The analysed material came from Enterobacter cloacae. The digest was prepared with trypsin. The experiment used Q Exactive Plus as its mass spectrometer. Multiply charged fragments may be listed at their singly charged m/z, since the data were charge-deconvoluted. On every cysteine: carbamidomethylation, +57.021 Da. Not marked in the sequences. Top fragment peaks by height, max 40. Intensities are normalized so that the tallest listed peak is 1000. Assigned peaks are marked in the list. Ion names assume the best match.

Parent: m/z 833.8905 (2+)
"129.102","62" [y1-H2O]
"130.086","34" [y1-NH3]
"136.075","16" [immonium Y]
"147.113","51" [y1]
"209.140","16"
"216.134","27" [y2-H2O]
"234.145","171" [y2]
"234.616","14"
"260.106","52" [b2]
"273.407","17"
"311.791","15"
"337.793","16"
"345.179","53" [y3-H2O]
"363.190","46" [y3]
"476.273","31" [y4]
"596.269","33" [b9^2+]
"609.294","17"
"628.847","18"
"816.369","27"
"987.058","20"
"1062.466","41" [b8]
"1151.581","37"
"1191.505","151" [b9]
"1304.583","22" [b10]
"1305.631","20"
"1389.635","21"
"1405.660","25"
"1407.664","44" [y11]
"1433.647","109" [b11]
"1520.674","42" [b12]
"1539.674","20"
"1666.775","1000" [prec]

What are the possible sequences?
MQEQYRPEEIESK (near certain, 99%)

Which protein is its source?
Leucine--tRNA ligase (leuS, A0AB37VEQ7), residues 9 to 21; it is shared, with other genes numbering 1.

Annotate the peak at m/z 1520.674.
The annotation at m/z 1520.674 is b12, which stands for the first 12 residues (MQEQYRPEEIES), charge 1+.